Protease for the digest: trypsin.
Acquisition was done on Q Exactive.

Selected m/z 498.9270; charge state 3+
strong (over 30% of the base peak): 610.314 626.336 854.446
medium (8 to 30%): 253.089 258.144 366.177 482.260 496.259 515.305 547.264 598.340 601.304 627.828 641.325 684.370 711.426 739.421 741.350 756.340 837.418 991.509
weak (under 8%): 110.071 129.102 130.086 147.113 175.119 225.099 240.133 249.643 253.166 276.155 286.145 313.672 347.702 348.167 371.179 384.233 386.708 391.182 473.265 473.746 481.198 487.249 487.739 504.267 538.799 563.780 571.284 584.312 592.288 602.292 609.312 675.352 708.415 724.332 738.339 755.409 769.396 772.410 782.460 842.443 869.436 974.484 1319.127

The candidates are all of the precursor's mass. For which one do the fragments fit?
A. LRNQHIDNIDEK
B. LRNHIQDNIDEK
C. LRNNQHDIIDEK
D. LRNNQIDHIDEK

Answer: D

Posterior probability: 99%
Ion assignments:
  110.071 immonium H
  129.102 y1-18
  130.086 y1-17
  147.113 y1
  249.643 b4^2+
  253.166 b2-17
  258.144 y2-18
  276.155 y2
  313.672 b5^2+
  366.177 int. IDH
  384.233 b3
  391.182 y3
  487.739 b8-17^2+
  496.259 b8^2+
  504.267 y4
  547.264 y9-18^2+
  598.340 a5
  601.304 b10-18^2+
  609.312 b5-17
  610.314 b10^2+
  626.336 b5
  641.325 y5
  711.426 a6
  738.339 y6-18
  739.421 b6
  837.418 b7-17
  854.446 b7
  869.436 y7
  974.484 b8-17
  991.509 b8